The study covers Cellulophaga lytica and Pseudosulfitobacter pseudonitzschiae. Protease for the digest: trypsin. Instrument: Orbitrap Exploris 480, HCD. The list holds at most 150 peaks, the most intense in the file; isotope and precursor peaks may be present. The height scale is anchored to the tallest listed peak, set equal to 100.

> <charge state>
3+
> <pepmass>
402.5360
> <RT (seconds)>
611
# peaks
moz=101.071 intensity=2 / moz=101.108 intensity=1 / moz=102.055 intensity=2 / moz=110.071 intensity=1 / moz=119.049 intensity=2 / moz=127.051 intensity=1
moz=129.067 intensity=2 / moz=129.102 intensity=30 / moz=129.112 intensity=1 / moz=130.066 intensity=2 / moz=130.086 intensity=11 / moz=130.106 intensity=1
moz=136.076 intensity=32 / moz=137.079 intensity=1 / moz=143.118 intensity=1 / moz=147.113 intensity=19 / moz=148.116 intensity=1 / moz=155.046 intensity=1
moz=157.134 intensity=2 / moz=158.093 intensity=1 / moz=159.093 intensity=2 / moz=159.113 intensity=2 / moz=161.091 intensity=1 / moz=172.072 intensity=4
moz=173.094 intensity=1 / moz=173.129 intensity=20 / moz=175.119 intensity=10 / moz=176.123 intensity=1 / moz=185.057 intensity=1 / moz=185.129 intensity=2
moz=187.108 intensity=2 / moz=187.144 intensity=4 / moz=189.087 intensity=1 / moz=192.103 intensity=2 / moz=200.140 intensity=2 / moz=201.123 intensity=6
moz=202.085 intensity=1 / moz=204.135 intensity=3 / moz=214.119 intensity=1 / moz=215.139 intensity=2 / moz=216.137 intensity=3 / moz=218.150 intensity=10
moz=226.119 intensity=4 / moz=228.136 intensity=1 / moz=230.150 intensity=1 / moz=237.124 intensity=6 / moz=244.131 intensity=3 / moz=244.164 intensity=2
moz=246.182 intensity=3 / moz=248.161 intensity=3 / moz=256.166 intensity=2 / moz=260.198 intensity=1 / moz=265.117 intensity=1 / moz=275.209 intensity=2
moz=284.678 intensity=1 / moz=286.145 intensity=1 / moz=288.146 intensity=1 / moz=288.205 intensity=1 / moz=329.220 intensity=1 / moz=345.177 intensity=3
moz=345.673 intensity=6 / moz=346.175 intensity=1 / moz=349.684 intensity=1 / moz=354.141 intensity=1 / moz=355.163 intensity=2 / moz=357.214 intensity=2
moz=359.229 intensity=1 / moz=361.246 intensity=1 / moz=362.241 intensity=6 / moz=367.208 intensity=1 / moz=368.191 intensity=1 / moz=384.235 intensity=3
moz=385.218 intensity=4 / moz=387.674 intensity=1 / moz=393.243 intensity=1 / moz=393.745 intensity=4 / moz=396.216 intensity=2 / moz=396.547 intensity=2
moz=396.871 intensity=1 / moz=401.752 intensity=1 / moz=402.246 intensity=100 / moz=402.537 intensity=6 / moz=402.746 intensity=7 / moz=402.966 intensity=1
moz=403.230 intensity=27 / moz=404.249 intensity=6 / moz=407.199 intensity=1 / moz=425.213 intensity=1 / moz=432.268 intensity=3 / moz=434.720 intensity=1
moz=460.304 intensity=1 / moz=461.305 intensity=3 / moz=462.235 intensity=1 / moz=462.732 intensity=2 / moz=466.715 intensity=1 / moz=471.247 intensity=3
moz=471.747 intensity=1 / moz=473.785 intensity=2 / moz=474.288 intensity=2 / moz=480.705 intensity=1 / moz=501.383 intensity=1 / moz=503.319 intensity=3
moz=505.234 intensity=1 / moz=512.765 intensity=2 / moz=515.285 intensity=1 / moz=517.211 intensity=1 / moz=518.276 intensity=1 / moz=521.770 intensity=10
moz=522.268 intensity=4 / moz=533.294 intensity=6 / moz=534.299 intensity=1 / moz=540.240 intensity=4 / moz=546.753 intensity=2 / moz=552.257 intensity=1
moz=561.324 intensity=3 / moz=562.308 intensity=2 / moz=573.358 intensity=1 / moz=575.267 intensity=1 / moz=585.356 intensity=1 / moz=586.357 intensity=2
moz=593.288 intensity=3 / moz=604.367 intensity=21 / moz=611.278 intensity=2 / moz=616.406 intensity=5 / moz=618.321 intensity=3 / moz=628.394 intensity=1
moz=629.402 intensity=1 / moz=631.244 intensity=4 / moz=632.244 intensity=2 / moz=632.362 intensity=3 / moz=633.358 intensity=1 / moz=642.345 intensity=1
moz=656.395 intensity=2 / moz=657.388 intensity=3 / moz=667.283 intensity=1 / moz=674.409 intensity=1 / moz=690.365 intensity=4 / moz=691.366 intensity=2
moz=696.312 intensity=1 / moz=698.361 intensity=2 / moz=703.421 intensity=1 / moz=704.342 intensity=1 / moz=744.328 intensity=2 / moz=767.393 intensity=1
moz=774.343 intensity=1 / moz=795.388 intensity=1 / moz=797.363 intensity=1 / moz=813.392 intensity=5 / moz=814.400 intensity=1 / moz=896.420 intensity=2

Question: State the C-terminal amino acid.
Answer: Residue: lysine (K).

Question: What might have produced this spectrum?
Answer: YTKDHEWVK (confidence 99%)

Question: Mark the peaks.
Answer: [(101.11, "immonium K"), (102.06, "immonium E"), (110.07, "immonium H"), (129.10, "y(1)-H2O"), (130.09, "y(1)-NH3"), (136.08, "immonium Y"), (137.08, "immonium Y iso1"), (147.11, "y(1)"), (148.12, "y(1) iso1"), (159.09, "immonium W"), (237.12, "a(2)"), (246.18, "y(2)"), (265.12, "b(2)"), (345.18, "TKD internal"), (349.68, "y(5)^2"), (387.67, "b(6)^2"), (402.54, "precursor^3"), (407.20, "y(6)^2"), (432.27, "y(3)"), (462.24, "y(7)-H2O^2"), (462.73, "y(7)-NH3^2"), (471.25, "y(7)^2"), (471.75, "y(7)^2 iso1"), (512.77, "y(8)-H2O^2"), (521.77, "y(8)^2"), (522.27, "y(8)^2 iso1"), (552.26, "HEWV internal"), (698.36, "y(5)"), (774.34, "b(6)"), (795.39, "y(6)-H2O"), (813.39, "y(6)"), (814.40, "y(6) iso1")]
Likely interfering peptide: DTHYNLVSKK/3 at m/z 402.22, with y(2) 275.21, b(3) 354.14, y(3) 362.24, b(5) 631.24, b(6) 744.33